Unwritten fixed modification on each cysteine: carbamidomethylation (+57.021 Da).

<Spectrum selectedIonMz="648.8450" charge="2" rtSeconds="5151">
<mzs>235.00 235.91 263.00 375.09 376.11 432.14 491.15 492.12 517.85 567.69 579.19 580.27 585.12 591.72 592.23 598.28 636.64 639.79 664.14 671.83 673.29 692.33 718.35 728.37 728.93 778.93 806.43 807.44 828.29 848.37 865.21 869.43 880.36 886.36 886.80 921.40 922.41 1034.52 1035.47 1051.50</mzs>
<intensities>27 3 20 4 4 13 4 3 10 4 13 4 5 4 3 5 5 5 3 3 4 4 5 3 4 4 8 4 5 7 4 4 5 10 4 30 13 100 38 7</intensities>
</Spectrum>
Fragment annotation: 375.09 = y3 | 432.14 = y4 | 579.19 = y5 | 692.33 = y6 | 806.43 = y7 | 921.40 = y8 | 1034.52 = y9 | 517.85 = y9^2 | 263.00 = b2 | 376.11 = b3 | 491.15 = b4 | 718.35 = b6 | 922.41 = b8 | 1051.50 = b9 | 848.37 = b7-NH3 | 235.00 = a2 | 639.79 = parent-H2O^2 | 580.27 = y5 13C | 807.44 = y7 13C | 1035.47 = y9 13C
Peptide call: YVLDNLFGEVK (confidence 99%)
Molecular formula: C61H93N13O18 | Monoisotopic mass: 1295.6762 Da | Share of listed intensity explained: 79% | Backbone bonds with an ion: 8 of 10 | Observed mass: 1295.675 Da | Residues whose order the peaks leave open: Y1-V2, V10-K11

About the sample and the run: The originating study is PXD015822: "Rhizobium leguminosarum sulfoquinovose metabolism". The sample is from Rhizobium cf. leguminosarum. Experimental condition: material: whole cell lysate; treatment: sulfoquinovose. Protease used: trypsin. These are CID spectra acquired on LTQ Orbitrap Elite. The fragment scans are low resolution (about ±0.5 m/z).